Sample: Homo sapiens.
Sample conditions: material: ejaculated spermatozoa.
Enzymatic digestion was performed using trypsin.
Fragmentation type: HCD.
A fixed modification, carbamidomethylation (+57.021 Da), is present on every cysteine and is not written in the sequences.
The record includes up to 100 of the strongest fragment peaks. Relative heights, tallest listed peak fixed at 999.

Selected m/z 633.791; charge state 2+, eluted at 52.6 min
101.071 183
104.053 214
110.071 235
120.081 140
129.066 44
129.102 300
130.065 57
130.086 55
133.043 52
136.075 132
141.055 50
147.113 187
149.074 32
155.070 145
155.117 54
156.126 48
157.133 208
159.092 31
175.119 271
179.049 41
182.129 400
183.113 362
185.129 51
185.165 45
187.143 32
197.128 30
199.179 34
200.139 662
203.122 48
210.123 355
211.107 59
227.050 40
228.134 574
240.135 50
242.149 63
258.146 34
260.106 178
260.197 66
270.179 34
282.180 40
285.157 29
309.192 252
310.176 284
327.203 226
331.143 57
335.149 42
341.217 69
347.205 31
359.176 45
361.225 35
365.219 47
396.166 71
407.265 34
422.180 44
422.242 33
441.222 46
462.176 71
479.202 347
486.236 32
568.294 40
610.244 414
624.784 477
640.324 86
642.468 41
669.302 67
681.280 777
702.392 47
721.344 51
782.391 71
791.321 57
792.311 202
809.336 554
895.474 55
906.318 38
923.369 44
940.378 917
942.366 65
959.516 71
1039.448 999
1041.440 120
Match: QVVMQAMGSCR (99%)
Monoisotopic mass: 1265.5679 Da | Intensity explained: 67% | Bond coverage: 9 of 10 | Protein match: Cilia- and flagella-associated protein 184 (CFAP184, Q2M329) | Residues: 336-346 | Organism: Homo sapiens | Observed mass: 1265.567 Da
Fragment annotation: a1 101.07, imm. M 104.05, imm. C(cam) 133.04, y1 175.12, a2 200.14, b2-H2O 210.12, b2-NH3 211.11, b2 228.13, internal-MQ 260.11, b3-H2O 309.19, b3-NH3 310.18, b3 327.20, internal-MQA 331.14, y2 335.15, internal-VMQ 359.18, y7-H2O^2 396.17, y3 422.18, y4-NH3 462.18, y4 479.20, b5-H2O 568.29, y5 610.24, precursor-H2O^2 624.78, y6 681.28, y7-H2O 791.32, y7-NH3 792.31, y7 809.34, y8 940.38, y9 1039.45